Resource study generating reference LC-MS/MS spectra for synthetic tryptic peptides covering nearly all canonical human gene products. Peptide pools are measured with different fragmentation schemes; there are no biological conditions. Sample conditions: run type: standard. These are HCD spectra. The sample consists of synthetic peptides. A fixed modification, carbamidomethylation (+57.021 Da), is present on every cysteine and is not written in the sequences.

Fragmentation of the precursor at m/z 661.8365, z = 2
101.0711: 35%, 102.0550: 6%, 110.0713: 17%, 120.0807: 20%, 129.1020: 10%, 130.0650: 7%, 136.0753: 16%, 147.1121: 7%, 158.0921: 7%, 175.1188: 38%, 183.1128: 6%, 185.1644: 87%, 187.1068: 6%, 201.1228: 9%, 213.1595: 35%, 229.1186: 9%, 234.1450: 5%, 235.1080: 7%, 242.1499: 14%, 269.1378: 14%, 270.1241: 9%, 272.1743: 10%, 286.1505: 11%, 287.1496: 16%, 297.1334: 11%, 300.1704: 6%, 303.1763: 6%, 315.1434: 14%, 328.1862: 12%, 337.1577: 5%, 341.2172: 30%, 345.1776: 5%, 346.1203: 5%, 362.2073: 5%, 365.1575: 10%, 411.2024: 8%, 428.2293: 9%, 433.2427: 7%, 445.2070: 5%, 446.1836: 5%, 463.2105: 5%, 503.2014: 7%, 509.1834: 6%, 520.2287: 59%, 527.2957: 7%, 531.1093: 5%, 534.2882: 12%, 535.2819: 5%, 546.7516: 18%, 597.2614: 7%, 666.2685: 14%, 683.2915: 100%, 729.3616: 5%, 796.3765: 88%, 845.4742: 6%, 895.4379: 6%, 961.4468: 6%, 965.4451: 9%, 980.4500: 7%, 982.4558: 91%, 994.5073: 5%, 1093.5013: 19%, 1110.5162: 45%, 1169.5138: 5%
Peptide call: VIQWLYGCQR - 99%
Modifications: only the fixed ones
Chemical formula: C60H91N17O15S
Monoisotopic mass: 1321.6601 Da
Precursor error: -1.3 ppm
Intensity explained: 71%
Bonds covered: 8 of 9
Neutral mass: 1321.658 Da
What each peak is: y5 at 683.2915; y7 at 982.4558; y6 at 796.3765; a2 at 185.1644; y4 at 520.2287; y8 at 1110.5162; y1 at 175.1188; b2 at 213.1595; imm Q at 101.0711; b3 at 341.2172; imm Y at 136.0753; int QW-CO at 287.1496; int IQ at 242.1499; int QW at 315.1434; y5-NH3 at 666.2685; y2-NH3 at 286.1505; int WL-CO at 272.1743; int IQW at 428.2293; y1-NH3 at 158.0921; b4 at 527.2957; y4-NH3 at 503.2014; y2 at 303.1763; int YGCQ at 509.1834; int WL at 300.1704; y3-NH3 at 446.1836; int GCQ at 346.1203; y3 at 463.2105